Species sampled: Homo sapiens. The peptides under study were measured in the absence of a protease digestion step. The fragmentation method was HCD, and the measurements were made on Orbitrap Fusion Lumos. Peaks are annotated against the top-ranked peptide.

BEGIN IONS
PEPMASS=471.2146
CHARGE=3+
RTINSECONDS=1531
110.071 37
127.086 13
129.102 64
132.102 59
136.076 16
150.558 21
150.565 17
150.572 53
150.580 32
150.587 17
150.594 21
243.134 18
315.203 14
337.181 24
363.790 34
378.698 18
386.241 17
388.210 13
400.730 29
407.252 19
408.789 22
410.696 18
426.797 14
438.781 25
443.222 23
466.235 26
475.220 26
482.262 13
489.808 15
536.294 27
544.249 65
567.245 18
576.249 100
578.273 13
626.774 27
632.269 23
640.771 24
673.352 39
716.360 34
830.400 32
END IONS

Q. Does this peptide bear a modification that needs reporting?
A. Yes, it bears oxidation on M6.

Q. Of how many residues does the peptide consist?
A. It has 11 residues.

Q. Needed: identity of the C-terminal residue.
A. Leucine or isoleucine, i.e. L/I.

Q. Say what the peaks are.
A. [(110.071, "immonium H"), (132.102, "y1"), (243.134, "y2-H2O"), (337.181, "b5^2+"), (407.252, "b3"), (410.696, "b6^2+"), (475.220, "b7^2+"), (536.294, "b4"), (567.245, "b9-H2O^2+"), (576.249, "b9^2+"), (640.771, "b10^2+"), (673.352, "b5")]

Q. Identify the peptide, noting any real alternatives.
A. RHIEHM[+15.9949]ESDEL
Assignment confidence: 0.99

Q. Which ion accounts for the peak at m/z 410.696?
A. It is b6^2+ at m/z 410.696: the first 6 residues (RHIEHM), charge 2+.